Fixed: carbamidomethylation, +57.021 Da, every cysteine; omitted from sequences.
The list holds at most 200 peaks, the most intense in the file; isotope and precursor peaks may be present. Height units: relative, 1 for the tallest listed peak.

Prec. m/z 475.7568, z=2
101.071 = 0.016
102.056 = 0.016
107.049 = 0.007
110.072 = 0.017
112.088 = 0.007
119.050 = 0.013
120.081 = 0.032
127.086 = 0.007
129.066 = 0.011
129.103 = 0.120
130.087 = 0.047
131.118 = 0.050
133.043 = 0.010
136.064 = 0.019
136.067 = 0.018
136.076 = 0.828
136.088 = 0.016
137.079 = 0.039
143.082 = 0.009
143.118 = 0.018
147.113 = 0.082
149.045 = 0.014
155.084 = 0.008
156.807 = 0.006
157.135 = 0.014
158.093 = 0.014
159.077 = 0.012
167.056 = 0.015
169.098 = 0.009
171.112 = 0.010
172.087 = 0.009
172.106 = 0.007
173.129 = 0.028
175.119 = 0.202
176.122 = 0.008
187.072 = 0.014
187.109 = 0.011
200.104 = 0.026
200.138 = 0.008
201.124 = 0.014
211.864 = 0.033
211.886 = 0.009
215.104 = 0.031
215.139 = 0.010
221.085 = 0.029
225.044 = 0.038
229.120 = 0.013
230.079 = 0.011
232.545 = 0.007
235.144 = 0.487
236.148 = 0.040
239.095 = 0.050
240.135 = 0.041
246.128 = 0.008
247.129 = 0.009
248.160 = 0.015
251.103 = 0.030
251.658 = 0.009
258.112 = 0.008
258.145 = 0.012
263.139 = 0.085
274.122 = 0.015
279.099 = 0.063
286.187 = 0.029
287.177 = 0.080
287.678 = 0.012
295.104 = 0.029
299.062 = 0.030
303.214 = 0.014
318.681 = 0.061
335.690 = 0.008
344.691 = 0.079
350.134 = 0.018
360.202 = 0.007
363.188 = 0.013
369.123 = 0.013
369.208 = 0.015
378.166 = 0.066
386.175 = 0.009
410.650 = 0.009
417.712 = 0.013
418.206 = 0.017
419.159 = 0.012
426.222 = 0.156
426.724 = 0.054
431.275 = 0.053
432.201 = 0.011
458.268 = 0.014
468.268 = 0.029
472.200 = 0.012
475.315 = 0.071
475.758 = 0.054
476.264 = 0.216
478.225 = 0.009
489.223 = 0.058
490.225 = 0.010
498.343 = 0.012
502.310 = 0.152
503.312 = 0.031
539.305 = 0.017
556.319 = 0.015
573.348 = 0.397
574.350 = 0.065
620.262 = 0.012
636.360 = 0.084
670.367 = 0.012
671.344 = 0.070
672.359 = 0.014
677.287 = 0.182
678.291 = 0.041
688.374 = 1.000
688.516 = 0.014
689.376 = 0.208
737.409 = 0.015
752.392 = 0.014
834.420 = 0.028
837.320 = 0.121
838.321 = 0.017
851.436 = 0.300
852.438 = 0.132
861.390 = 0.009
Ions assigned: y1 (175.119), y2 (303.214), y3 (431.275), y4 (502.310), y4(2+) (251.658), y5 (573.348), y5(2+) (287.177), y6 (688.374), y6(2+) (344.691), y7 (851.436), y7(2+) (426.222), b2 (263.139), b3 (378.166), y1-NH3 (158.093), y2-NH3 (286.187), y5-NH3 (556.319), y6-H2O (670.367), y6-NH3 (671.344), y7-NH3(2+) (417.712), a2 (235.144), parent(2+) (475.758), int AA (143.082), int DA-CO (159.077), int DA (187.072), int AQ (200.104), int YD-CO (251.103), int YD (279.099), int YDA (350.134), immonium Q (101.071), immonium R-NH3 (112.088), immonium Y (136.076), immonium Y M+1 (137.079), y1 M+1 (176.122), a2 M+1 (236.148), y5(2+) M+1 (287.678), y7(2+) M+1 (426.724), y4 M+1 (503.312), y5 M+1 (574.350), y6 M+1 (689.376), y7 M+1 (852.438)
Candidate: VYDAAQKR 0.99
Elemental formula: C41H67N13O13
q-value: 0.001
From protein: Acyl-CoA dehydrogenase, short-chain specific (acdB, Q188I5)
Location: 297-304
Organism: Clostridioides difficile
Neutral mass: 949.499 Da

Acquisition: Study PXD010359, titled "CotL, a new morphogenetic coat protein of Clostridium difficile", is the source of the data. The origin of the sample is Clostridioides difficile 630. Enzyme: trypsin. Fragmentation: HCD; instrument: Q Exactive HF.